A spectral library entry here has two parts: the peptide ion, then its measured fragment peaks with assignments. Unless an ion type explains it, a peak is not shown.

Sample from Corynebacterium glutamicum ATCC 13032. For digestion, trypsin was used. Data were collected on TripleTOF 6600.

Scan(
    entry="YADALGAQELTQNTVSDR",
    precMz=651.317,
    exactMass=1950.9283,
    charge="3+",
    data=[
    (101.072,17,"immonium Q"),
    (136.076,100,"immonium Y"),
    (158.093,12,"y1-NH3"),
    (175.120,63,"y1"),
    (197.130,8,"LT-H2O internal"),
    (207.114,28,"a2"),
    (215.138,8,"LT internal"),
    (216.098,10,"NT internal"),
    (230.116,15,"y4-NH3^2"),
    (235.110,21,"b2"),
    (350.135,33,"b3"),
    (377.176,32,"y3"),
    (386.168,10,"GAQE internal"),
    (421.179,8,"b4"),
    (476.244,25,"y4"),
    (577.287,17,"y5"),
    (674.315,13,"y6-NH3"),
    (691.332,36,"y6"),
    (802.362,21,"y7-NH3"),
    (819.405,24,"y7"),
    (920.446,49,"y8"),
    (1016.511,9,"y9-NH3"),
    (1033.521,10,"y9"),
    (1144.575,9,"y10-H2O"),
    (1162.567,15,"y10")
]
)
Certainty: confident, 99%

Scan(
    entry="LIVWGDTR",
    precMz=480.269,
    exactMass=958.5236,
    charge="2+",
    data=[
    (112.088,3,"immonium R-NH3"),
    (157.107,1,"y1-H2O"),
    (158.094,9,"y1-NH3"),
    (159.093,15,"immonium W"),
    (175.120,17,"y1"),
    (199.182,58,"a2"),
    (227.177,22,"b2"),
    (244.111,1,"WG internal"),
    (258.161,10,"y2-H2O"),
    (259.143,10,"y2-NH3"),
    (274.106,2,"GDT internal"),
    (276.168,100,"y2"),
    (286.156,5,"VW internal"),
    (359.134,3,"WGD internal"),
    (374.171,3,"y3-NH3"),
    (391.198,2,"y3"),
    (431.189,6,"y4-NH3"),
    (448.215,13,"y4"),
    (617.272,7,"y5-NH3"),
    (634.293,30,"y5"),
    (716.337,2,"y6-NH3"),
    (733.362,29,"y6"),
    (846.446,4,"y7")
]
)
Certainty: confident, 99%